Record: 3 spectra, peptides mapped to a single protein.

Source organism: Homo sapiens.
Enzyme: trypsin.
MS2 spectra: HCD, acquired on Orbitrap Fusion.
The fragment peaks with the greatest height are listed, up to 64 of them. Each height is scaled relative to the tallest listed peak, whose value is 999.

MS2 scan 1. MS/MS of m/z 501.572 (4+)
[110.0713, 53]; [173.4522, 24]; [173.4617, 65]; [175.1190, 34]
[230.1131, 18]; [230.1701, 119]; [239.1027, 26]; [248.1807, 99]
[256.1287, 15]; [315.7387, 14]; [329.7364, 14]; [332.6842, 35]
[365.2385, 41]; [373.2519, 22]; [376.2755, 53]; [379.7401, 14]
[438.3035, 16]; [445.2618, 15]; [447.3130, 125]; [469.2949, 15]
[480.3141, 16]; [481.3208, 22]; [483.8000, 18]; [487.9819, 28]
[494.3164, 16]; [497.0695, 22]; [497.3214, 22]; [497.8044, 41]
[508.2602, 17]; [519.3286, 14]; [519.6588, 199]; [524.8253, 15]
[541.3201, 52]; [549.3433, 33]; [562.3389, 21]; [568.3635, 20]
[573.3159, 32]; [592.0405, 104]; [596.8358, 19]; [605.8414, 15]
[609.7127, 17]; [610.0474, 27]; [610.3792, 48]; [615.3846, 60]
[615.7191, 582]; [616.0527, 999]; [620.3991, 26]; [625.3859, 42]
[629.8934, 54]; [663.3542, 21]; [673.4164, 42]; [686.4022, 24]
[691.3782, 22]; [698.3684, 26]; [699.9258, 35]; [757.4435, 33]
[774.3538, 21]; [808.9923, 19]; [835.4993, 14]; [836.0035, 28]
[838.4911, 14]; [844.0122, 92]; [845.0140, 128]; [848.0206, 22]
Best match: (tmt)-AK(tmt)SPLK(tmt)EDAK(tmt)
Estimated confidence: confident, 99%
Next best: none
Fragment ions: tag ion 230.1701, b2(2+) 329.7364, b3(2+) 373.2519, y1 376.2755, b6(3+) 438.3035, y2 447.3130, b7(3+) 481.3208, p-H2O(4+) 497.0695, p-NH3(4+) 497.3214, b8(3+) 519.6588, y5(2+) 524.8253, y3 562.3389, y9(3+) 568.3635, y7(2+) 629.8934, y8(2+) 673.4164, y4 691.3782

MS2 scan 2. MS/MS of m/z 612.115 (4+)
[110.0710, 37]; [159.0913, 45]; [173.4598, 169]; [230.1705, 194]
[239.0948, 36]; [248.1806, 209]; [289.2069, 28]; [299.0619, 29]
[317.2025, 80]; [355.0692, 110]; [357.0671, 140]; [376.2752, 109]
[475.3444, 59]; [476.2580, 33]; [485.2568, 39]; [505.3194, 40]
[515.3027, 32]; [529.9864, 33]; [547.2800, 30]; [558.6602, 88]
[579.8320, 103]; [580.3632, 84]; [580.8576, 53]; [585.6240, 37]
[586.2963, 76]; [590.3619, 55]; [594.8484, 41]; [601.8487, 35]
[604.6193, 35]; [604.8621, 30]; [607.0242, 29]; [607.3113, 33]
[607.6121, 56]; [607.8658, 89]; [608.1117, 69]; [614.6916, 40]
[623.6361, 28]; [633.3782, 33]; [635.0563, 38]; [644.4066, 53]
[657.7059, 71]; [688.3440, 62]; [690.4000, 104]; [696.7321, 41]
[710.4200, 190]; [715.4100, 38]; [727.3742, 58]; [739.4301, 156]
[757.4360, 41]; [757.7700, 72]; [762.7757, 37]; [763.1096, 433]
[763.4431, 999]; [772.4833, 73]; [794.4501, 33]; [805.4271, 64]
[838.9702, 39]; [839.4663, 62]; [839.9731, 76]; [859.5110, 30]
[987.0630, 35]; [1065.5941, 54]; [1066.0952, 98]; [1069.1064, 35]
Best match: (tmt)-SPEK(tmt)EEAK(tmt)SPAEVK(tmt)
Estimated confidence: confident, 99%
Next best: none
Fragment ions: tag ion 230.1705, a1 289.2069, b1 317.2025, y1 376.2752, y2 475.3444, b5(2+) 515.3027, b9(3+) 558.6602, p-H2O(4+) 607.6121, p-H2O(4+) isotope 607.8658, p-H2O(4+) 2nd isotope 608.1117, b11(3+) 614.6916, y11(3+) 635.0563, y8(2+) 644.4066, b12(3+) 657.7059, y13(3+) 710.4200, y5 772.4833, y6 859.5110

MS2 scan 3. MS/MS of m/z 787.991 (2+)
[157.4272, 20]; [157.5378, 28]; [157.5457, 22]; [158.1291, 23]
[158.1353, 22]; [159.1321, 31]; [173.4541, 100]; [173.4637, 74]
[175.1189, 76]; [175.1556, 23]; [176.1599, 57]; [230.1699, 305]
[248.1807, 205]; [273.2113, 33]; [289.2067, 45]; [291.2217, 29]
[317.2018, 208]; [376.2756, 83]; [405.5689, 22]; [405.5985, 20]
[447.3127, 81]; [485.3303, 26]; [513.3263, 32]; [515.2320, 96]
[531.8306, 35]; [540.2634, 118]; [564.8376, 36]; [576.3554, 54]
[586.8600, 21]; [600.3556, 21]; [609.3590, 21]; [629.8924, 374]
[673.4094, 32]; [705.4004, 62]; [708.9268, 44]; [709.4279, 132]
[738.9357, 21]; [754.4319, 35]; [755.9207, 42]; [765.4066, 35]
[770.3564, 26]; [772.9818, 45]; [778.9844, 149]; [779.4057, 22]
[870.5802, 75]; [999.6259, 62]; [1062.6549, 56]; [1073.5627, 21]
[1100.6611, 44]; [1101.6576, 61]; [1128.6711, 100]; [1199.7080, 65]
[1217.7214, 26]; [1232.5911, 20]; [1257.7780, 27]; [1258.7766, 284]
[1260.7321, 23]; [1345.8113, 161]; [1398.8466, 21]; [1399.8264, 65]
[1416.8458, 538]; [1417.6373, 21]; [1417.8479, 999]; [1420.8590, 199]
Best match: (tmt)-SPVK(tmt)EEAK(tmt)
Estimated confidence: confident, 99%
Next best: none
Fragment ions: tag ion 230.1699, a1 289.2067, b1 317.2018, y1 376.2756, y2 447.3127, a3 485.3303, b3 513.3263, y5(2+) 531.8306, b6(2+) 564.8376, y3 576.3554, b7(2+) 600.3556, y7(2+) 629.8924, y4 705.4004, p-H2O(2+) 778.9844, b4 870.5802, b5 999.6259, y5 1062.6549, b6 1128.6711, b7 1199.7080, y7 1258.7766

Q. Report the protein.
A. Neurofilament heavy polypeptide (NEFH, P12036).

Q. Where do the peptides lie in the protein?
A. SPVKEEAK (518-525), SPEKEEAKSPAEVK (532-545), AKSPLKEDAK (799-808).

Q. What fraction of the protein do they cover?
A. Coverage 3% (32/1020 residues).